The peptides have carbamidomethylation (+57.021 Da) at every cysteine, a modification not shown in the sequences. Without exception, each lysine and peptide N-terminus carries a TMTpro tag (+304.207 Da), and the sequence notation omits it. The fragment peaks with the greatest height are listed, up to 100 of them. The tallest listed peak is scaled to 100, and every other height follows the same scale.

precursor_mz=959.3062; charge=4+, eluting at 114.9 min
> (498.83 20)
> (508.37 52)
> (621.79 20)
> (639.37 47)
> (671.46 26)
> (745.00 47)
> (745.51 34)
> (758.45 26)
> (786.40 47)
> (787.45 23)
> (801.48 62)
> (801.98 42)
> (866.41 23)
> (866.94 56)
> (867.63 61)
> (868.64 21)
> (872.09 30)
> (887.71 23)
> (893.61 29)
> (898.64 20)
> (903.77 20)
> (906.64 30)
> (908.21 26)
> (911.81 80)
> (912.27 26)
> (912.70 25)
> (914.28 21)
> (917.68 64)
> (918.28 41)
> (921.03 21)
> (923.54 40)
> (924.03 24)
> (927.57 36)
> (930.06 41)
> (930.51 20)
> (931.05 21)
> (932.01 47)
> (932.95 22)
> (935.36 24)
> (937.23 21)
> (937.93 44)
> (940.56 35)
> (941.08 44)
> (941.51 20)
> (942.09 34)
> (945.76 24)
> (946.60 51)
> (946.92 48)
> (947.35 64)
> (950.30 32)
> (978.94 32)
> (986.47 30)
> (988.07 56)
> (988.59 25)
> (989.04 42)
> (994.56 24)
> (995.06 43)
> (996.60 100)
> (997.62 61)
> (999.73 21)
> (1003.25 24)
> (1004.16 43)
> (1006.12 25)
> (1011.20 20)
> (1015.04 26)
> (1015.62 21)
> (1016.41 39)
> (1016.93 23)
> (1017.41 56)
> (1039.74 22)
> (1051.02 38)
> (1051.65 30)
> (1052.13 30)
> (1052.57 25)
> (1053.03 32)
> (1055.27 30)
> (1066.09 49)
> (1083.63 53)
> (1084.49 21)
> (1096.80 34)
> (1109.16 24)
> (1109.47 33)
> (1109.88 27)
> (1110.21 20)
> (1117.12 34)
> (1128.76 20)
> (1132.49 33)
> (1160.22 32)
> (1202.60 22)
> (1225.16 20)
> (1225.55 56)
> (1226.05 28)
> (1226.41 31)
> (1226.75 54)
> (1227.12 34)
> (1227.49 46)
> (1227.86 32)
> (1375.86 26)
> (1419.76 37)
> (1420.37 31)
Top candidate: FNKPFVFLMIEQN[+0.9840]TKSPLFMGK
Confidence: weak, 40%
Runners-up: FNKPFVFLMIEQNTKSPLFMGK via the M+1 peak (weak, 40%); FNKPFVFLMIEQ[+0.9840]NTKSPLFMGK (very weak, 15%)
Neutral mass: 3833.196 Da
Peak identities (best match): 498.83 is y6++, 508.37 is y2+, 639.37 is y3+, 671.46 is b6++, 758.45 is y8++, 786.40 is y4+, 787.45 is y4+ isotope, 801.48 is b8++, 923.54 is b10++, 930.51 is y11++, 988.07 is b11++, 995.06 is y12++, 996.60 is y6+, 997.62 is y6+ isotope, 1051.65 is y13++, 1083.63 is y7+, 1084.49 is y7+ isotope, 1109.88 is b13++ or b20+++, 1117.12 is y14++, 1160.22 is b14++, 1419.76 is b16++

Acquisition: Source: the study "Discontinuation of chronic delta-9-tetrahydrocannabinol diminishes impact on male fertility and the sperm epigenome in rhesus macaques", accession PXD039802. Sample source (organism): Macaca mulatta. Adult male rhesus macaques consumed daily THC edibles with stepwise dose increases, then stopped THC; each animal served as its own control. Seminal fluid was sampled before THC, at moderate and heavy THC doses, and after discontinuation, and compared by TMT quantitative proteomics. Seminal fluid proteins digested on S-Trap micro with trypsin, labelled with TMTpro 18-plex in two plexes with pooled references; 2D reversed-phase fractionation (20 fractions), 140-min LC, Orbitrap Fusion SPS-MS3. The protease here was trypsin. Source instrument: Orbitrap Fusion. Fragment m/z values are accurate only to about 0.5.